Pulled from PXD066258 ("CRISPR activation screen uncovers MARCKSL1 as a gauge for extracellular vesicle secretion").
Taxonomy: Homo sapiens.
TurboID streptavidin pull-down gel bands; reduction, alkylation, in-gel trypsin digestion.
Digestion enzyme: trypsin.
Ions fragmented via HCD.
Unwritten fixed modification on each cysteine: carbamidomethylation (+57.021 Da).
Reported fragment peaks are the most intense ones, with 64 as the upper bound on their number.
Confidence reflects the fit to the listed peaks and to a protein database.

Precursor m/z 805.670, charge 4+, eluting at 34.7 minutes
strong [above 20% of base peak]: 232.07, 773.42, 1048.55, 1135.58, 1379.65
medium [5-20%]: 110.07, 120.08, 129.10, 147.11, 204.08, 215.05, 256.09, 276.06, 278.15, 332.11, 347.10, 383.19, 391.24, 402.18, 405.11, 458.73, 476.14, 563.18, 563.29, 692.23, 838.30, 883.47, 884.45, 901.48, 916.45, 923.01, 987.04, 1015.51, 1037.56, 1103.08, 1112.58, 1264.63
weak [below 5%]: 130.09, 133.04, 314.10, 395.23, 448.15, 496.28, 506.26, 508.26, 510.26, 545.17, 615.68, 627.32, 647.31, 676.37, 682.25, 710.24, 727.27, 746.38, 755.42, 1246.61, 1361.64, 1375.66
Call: NFRPQCLVMTGAPNSRPALLHLVHDFTK (0.90)
Chemical formula: C143H227N43O38S2
Monoisotopic mass: 3218.6594 Da
Matched intensity: 25%
Backbone bonds with an ion: 12 of 27
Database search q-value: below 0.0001
Protein match: Solute carrier family 12 member 2 (SLC12A2, P55011)
Position in protein: 786-813
Taxon: Homo sapiens
Observed mass: 3218.651 Da
Stretches of unproven order: N1-C6, G11-A12, P13-L20, H21-L22, F26-T27
Fragment ions: 110.07 Imm-H | 120.08 Imm-F | 129.10 y1-18 | 130.09 y1-17 | 133.04 Imm-C(cam) | 147.11 y1 | 395.23 y3 | 402.18 b6^2 | 458.73 b7^2 | 508.26 b8^2 | 510.26 y4 | 615.68 y16^3 | 647.31 y5 | 746.38 y6 | 916.45 b7 | 923.01 y16^2 | 987.04 y18^2 | 1015.51 b8 | 1037.56 y19^2 | 1103.08 y20^2 | 1112.58 b20^2 | 1375.66 b12